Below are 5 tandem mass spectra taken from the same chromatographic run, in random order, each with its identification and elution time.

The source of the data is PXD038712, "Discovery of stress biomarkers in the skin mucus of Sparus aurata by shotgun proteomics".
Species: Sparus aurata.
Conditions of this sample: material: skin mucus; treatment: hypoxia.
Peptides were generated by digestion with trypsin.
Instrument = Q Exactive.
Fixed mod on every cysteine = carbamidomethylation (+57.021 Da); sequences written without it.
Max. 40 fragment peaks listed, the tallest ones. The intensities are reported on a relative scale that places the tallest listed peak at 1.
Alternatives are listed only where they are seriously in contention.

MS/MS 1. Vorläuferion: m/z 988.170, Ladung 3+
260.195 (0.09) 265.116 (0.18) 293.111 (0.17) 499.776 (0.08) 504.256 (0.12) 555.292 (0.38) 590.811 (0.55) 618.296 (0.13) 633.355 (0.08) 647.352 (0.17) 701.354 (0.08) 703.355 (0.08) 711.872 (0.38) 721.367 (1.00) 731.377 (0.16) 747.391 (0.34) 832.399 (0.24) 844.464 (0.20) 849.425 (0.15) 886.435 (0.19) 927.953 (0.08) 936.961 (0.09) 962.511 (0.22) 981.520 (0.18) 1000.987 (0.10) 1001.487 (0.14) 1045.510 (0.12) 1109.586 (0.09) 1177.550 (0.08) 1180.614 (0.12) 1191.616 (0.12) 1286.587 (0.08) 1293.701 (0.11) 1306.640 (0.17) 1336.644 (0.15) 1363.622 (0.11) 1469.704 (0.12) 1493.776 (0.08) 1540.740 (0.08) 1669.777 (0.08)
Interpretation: [Gln->pyro-Glu]-QIAAHNILHQAIEAYDTQLQPSTTTSK
Chance of being right: 99%
Fragment assignments: [(504.256, "b5"), (555.292, "b10^2"), (590.811, "b11^2"), (618.296, "b6"), (647.352, "b12^2"), (703.355, "y7-H2O"), (711.872, "b13^2"), (721.367, "y7"), (731.377, "b7"), (747.391, "b14^2"), (832.399, "y8-NH3"), (844.464, "b8"), (849.425, "y8"), (886.435, "b16^2"), (927.953, "b17-H2O^2"), (936.961, "b17^2"), (962.511, "y9"), (981.520, "b9"), (1000.987, "b18^2"), (1001.487, "b18^2 13C"), (1109.586, "b10"), (1180.614, "b11"), (1191.616, "y11"), (1293.701, "b12"), (1306.640, "y12"), (1469.704, "y13"), (1493.776, "b14"), (1540.740, "y14"), (1669.777, "y15")]
Elution time: 142.4 minutes

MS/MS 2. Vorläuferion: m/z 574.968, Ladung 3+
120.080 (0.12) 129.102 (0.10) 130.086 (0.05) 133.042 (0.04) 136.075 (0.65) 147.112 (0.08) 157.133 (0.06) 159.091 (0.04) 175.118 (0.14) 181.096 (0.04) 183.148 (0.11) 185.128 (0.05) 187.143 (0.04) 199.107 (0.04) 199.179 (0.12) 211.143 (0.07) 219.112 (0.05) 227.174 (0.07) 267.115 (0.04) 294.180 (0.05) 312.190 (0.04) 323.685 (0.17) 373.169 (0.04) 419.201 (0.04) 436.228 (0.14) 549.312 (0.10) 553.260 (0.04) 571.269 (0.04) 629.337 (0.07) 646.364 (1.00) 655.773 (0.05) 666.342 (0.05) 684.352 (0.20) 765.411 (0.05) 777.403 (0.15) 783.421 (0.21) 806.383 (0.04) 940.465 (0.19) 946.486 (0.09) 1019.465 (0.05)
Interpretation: DKEPTIVYMPLFNR
Chance of being right: 99%
Fragment assignments: [(120.080, "imm. F"), (136.075, "imm. Y"), (175.118, "y1"), (181.096, "internal-PT-H2O"), (183.148, "internal-PL-CO"), (199.107, "internal-PT"), (211.143, "internal-PL"), (294.180, "internal-PTI-H2O"), (312.190, "internal-PTI"), (323.685, "y5^2"), (373.169, "b3"), (419.201, "y3-NH3"), (436.228, "y3"), (549.312, "y4"), (553.260, "b5-H2O"), (571.269, "b5"), (629.337, "y5-NH3"), (646.364, "y5"), (666.342, "b6-H2O"), (684.352, "b6"), (765.411, "b7-H2O"), (777.403, "y6"), (783.421, "b7"), (940.465, "y7"), (946.486, "b8")]
Elution time: 125.1 minutes

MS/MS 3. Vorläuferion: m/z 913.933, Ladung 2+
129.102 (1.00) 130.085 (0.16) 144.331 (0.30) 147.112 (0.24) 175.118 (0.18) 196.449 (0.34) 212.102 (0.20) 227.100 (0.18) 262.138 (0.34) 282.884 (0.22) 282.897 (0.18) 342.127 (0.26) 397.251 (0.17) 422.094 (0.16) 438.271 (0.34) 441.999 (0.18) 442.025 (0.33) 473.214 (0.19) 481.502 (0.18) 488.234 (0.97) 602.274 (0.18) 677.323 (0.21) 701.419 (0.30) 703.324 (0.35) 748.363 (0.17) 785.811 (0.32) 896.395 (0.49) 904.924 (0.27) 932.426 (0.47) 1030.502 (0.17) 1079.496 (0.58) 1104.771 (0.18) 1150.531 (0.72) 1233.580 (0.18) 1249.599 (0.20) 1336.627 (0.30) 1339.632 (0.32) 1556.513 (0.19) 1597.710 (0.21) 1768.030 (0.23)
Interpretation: KTCTSVAFTQTNPEDK
Chance of being right: 99%
Fragment assignments: [(129.102, "y1-H2O"), (130.085, "y1-NH3"), (147.112, "y1"), (212.102, "internal-NP"), (227.100, "internal-PE"), (262.138, "y2"), (342.127, "internal-PED"), (473.214, "b4-H2O"), (488.234, "y4"), (602.274, "y5"), (677.323, "b6"), (703.324, "y6"), (748.363, "b7"), (904.924, "p-H2O^2"), (932.426, "y8"), (1079.496, "y9"), (1150.531, "y10"), (1249.599, "y11"), (1336.627, "y12"), (1339.632, "b12"), (1597.710, "y14")]
Elution time: 30.9 minutes

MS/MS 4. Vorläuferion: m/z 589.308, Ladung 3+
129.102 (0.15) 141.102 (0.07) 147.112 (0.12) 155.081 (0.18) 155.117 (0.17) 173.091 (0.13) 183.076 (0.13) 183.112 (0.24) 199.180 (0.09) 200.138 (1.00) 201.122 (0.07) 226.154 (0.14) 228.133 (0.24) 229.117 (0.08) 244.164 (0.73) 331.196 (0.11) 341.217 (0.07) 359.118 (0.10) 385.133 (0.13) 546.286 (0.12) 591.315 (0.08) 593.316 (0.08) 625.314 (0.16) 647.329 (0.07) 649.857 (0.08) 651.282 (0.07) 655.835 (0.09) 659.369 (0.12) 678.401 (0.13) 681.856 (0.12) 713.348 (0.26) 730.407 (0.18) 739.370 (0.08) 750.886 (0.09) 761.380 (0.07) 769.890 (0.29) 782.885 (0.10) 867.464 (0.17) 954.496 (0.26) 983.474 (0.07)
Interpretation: NLLDENLSHALSQSPK
Chance of being right: 99%
Fragment assignments: [(129.102, "y1-H2O"), (147.112, "y1"), (183.112, "internal-LS-H2O"), (200.138, "a2"), (201.122, "internal-LS"), (226.154, "y2-H2O"), (228.133, "b2"), (229.117, "internal-LD"), (244.164, "y2"), (331.196, "y3"), (341.217, "b3"), (359.118, "internal-DEN"), (546.286, "y5"), (591.315, "y11^2"), (655.835, "y12^2"), (659.369, "y6"), (713.348, "y13^2"), (730.407, "y7"), (761.380, "y14-NH3^2"), (769.890, "y14^2"), (867.464, "y8"), (954.496, "y9")]
Elution time: 95.2 minutes

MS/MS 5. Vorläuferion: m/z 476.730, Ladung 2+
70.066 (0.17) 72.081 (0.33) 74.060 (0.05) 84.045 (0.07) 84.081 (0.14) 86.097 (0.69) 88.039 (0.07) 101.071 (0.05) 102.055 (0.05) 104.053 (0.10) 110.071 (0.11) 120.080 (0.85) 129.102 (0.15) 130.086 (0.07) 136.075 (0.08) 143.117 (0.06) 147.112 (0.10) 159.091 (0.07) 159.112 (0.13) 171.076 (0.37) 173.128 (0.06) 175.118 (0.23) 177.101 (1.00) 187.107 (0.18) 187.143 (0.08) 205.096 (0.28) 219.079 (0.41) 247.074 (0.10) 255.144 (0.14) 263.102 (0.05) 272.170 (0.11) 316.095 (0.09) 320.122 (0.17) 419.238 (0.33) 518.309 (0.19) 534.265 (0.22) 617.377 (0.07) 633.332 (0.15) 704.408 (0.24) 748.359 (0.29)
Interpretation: GFDVDFPR
Chance of being right: 99%
Fragment assignments: [(70.066, "imm. P"), (72.081, "imm. V"), (88.039, "imm. D"), (120.080, "imm. F"), (175.118, "y1"), (177.101, "a2"), (205.096, "b2"), (255.144, "y2-NH3"), (263.102, "internal-FD"), (272.170, "y2"), (320.122, "b3"), (419.238, "y3"), (534.265, "y4"), (633.332, "y5"), (748.359, "y6")]
Elution time: 88.8 minutes